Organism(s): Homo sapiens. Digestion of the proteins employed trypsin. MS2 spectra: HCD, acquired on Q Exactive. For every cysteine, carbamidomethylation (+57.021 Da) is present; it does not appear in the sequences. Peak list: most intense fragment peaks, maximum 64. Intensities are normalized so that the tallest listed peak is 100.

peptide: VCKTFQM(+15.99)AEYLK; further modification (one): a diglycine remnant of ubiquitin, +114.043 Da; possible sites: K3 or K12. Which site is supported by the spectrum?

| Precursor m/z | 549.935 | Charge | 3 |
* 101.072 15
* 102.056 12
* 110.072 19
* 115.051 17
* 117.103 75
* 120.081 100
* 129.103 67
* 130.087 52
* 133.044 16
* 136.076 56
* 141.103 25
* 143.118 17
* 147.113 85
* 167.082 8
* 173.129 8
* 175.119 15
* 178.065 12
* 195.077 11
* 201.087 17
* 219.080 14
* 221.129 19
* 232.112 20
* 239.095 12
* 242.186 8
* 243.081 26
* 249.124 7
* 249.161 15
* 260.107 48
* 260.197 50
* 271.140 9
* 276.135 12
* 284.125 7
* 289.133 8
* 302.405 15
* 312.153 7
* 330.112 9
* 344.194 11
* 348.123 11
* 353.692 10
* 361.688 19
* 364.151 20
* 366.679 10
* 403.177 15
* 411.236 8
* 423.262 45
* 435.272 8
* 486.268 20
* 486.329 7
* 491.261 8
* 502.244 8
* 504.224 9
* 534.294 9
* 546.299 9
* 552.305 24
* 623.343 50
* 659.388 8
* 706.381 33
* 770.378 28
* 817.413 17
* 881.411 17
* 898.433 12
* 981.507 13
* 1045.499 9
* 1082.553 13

K3 is the modified position, so the peptide reads VCK(+114.04)TFQM(+15.99)AEYLK. The evidence from y1 at 147.113, y2 at 260.197 and y5 at 623.343 fits K3 and not K12.

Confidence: almost certain, 99%
Peak assignments: y1 147.11, y2 260.20, y3 423.26, y4 552.31, y5 623.34, y6 770.38, y7 898.43, y8 1045.50, b2 260.11, b3 502.24, y1-H2O 129.10, y1-NH3 130.09, y2-H2O 242.19, y4-H2O 534.29, y6-CH4SO 706.38, y7-NH3 881.41, y8-CH4SO 981.51, y9-CH4SO 1082.55, b5-H2O^2+ 366.68, b7-H2O^2+ 504.22, a2 232.11, int AE 201.09, int M(+15.99)A 219.08, int TF-CO 221.13, int TF 249.12, int FQ 276.14, int M(+15.99)AE-H2O 330.11, int K(+114.04)T 344.19, int M(+15.99)AE 348.12, int AEY 364.15, int CK(+114.04) 403.18, int K(+114.04)TF 491.26, immonium Q 101.07, immonium E 102.06, immonium F 120.08, immonium C(cam) 133.04, immonium Y 136.08